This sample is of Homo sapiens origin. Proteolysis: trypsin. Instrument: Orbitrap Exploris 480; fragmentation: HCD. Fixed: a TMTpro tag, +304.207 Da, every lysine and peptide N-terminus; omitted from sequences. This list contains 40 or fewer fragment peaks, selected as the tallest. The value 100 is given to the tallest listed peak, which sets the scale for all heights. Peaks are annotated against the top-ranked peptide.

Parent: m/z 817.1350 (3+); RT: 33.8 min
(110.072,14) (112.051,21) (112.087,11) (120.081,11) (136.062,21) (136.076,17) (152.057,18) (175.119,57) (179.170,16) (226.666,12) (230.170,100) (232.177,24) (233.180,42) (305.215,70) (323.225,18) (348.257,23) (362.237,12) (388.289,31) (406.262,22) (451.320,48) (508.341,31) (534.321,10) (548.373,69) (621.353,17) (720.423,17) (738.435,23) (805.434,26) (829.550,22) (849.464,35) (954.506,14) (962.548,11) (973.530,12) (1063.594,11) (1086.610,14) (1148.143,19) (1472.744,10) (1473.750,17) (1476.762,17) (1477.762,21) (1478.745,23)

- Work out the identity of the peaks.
  y1 +K 451.32, y2 +G 508.34, y4 +TE 738.44, y6 +TD 954.51, b1 +T 406.26, b2 +Q 534.32, b3 +S 621.35, b4 +V 720.42, b5 +E 849.46, b6 +I 962.55, b7 +T 1063.59, tag ion 305.22

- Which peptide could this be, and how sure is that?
  TQSVEITKTDTEGK [almost certain]